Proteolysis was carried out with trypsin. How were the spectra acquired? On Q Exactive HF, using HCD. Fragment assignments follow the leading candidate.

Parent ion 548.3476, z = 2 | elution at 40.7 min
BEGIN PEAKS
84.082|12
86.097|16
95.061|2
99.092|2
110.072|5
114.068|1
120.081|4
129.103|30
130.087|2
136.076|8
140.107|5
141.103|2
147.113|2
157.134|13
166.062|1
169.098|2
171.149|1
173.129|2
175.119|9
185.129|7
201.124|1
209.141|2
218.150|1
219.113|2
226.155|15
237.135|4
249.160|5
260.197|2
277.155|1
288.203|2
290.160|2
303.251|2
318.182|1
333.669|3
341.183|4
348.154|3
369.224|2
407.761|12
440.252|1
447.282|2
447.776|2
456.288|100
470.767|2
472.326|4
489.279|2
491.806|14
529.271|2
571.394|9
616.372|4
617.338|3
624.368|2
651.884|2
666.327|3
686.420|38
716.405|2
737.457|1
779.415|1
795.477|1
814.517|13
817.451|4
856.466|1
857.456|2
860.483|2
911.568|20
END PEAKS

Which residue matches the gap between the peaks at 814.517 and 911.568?
Subtraction gives 97.051, which matches the residue mass of proline (P) (97.053).

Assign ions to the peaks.
175.12 y1; 288.20 y2; 472.33 y3; 571.39 y4; 686.42 y5; 814.52 y6; 407.76 y6++; 911.57 y7; 456.29 y7++; 491.81 y8++; 185.13 b2; 624.37 b6; 447.28 y7-H2O++; 447.78 y7-NH3++; 157.13 a2; 141.10 internal-AP-CO; 169.10 internal-AP; 226.16 internal-PK; 341.18 internal-PKD; 440.25 internal-PKDV; 737.46 internal-PKDVK[+56.0262]I; 84.08 K-NH3 immonium; 86.10 L/I immonium

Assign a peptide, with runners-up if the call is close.
LAPKDVK[+56.0262]IR
P(correct): 90%

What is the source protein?
Alpha-centractin (ACTR1A, P61163), residues 321 to 329.

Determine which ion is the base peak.
That peak, m/z 456.288, is y7++: the last 7 residues (PKDVKIR), charge 2+.